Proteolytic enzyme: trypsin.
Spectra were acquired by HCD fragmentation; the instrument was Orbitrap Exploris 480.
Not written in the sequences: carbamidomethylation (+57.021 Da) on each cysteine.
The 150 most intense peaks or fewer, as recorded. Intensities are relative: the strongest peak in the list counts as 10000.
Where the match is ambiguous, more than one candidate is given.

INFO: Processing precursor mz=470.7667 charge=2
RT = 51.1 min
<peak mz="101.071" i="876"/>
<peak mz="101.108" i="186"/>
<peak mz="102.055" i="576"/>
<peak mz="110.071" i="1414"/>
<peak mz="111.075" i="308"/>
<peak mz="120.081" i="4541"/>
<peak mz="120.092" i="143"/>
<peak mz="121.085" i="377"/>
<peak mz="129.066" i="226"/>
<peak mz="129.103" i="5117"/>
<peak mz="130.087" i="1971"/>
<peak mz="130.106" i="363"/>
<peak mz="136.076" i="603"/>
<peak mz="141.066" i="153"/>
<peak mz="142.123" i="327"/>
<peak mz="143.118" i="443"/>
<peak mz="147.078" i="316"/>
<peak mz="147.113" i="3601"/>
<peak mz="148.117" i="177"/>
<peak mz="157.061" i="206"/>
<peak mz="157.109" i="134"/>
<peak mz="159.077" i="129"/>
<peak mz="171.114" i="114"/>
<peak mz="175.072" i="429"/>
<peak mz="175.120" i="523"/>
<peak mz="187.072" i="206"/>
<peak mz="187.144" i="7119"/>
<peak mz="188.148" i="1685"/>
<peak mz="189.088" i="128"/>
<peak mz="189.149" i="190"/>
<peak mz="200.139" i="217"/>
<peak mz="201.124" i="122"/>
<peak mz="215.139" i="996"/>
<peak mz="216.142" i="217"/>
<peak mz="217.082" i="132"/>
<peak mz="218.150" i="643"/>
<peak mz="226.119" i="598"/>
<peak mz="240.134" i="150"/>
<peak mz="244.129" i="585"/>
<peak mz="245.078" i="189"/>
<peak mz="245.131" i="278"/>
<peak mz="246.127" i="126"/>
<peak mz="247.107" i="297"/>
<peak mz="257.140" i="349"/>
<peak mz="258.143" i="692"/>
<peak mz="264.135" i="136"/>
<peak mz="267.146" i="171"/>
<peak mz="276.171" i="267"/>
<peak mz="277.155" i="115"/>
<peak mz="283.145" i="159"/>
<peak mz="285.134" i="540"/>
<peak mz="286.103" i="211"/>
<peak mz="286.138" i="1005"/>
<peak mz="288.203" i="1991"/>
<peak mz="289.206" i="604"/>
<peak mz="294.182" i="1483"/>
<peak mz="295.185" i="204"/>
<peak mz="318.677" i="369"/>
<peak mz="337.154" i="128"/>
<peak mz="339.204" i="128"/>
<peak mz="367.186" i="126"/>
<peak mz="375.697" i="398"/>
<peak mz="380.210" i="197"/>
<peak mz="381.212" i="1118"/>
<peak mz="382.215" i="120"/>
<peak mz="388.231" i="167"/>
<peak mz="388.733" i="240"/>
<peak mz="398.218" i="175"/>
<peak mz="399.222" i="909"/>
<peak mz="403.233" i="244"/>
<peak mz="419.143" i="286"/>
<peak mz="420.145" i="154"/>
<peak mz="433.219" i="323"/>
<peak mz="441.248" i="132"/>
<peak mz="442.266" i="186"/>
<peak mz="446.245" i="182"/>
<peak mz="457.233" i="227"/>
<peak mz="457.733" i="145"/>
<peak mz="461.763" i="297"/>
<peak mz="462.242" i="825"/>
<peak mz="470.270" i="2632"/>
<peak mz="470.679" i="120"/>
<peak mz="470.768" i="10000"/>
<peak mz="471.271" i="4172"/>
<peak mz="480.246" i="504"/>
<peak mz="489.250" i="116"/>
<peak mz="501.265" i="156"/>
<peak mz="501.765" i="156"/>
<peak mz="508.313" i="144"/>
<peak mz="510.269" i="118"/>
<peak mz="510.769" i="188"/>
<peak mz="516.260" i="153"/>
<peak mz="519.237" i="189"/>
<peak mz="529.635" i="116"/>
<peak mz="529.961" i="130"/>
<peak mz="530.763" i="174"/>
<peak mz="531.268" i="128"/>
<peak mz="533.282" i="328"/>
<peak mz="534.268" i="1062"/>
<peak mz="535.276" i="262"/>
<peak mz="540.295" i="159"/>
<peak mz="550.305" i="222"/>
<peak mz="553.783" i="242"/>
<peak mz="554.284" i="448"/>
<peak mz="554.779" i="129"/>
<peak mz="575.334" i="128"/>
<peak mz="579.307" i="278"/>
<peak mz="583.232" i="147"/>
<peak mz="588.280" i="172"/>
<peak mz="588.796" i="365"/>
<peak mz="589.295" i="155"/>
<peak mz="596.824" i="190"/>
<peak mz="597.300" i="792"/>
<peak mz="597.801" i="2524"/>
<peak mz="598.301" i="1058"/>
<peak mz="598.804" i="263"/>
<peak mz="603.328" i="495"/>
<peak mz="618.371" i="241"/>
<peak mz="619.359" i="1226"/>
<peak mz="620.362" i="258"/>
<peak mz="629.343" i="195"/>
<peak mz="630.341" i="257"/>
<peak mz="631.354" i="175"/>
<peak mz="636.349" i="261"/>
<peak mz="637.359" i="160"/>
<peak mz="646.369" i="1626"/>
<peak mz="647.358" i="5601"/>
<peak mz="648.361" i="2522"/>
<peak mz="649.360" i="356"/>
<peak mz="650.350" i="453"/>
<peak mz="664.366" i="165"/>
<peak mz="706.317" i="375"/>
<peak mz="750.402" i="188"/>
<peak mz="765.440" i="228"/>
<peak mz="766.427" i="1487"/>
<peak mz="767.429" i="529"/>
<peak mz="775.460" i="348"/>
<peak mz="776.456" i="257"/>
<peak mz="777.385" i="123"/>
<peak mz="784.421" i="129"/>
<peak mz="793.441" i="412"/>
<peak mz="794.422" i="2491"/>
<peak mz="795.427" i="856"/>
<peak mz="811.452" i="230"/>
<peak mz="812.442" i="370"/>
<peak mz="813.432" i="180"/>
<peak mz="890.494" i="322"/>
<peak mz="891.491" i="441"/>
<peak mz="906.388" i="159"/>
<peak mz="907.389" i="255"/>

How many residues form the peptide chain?
The peptide is 7 residues long.

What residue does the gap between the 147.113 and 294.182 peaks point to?
The gap equals 147.069 and corresponds to phenylalanine (F), which has a residue mass of 147.068.

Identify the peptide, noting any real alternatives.
RFETLFK
P(correct): 85%
Runners-up: other, 15%

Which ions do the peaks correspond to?
101.108 is K immonium | 102.055 is E immonium | 120.081 is F immonium | 121.085 is F immonium 13C | 129.103 is y1-H2O | 130.087 is y1-NH3 | 130.106 is y1-H2O 13C | 147.113 is y1 | 148.117 is y1 13C | 276.171 is y2-H2O | 277.155 is y2-NH3 | 294.182 is y2 | 295.185 is y2 13C | 433.219 is b3 | 461.763 is p-H2O++ | 470.768 is p++ | 471.271 is p++ 13C | 508.313 is y4 | 516.260 is b4-H2O | 534.268 is b4 | 535.276 is b4 13C | 619.359 is a5 | 620.362 is a5 13C | 629.343 is b5-H2O | 647.358 is b5 | 648.361 is b5 13C | 649.360 is b5 13C2 | 766.427 is a6 | 767.429 is a6 13C | 784.421 is y6 | 794.422 is b6 | 795.427 is b6 13C